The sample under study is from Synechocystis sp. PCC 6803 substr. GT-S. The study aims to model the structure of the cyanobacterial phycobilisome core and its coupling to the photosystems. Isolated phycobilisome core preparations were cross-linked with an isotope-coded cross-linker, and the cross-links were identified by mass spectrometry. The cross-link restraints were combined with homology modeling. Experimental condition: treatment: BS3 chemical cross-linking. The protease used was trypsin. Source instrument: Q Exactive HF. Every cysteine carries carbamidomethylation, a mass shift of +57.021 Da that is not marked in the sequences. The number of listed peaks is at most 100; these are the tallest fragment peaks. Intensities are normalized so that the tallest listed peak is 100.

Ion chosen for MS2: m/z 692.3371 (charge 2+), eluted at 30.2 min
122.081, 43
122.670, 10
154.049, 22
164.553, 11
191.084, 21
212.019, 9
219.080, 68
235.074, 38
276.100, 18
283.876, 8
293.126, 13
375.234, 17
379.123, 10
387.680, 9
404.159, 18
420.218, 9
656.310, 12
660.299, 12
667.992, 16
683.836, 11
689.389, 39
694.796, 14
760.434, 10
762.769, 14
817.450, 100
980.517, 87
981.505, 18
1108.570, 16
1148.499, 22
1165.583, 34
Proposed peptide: M(ox)AGQYGASQVTVR, 0.99
Modified residues: oxidation on M1; Molecular formula: C57H94N18O20S; Intensity explained: 59%; Backbone bonds with an ion: 7 of 12; Organism: Synechocystis sp.; Precursor neutral mass: 1382.660 Da; Residues whose order the peaks leave open: M1-A2, S8-V10, T11-R13
What each peak is: a2 = 191.08; b2 = 219.08; b3 = 276.10; y3 = 375.23; b4 = 404.16; y6 = 689.39; y7 = 760.43; y8 = 817.45; y9 = 980.52; y10 = 1108.57; y11 = 1165.58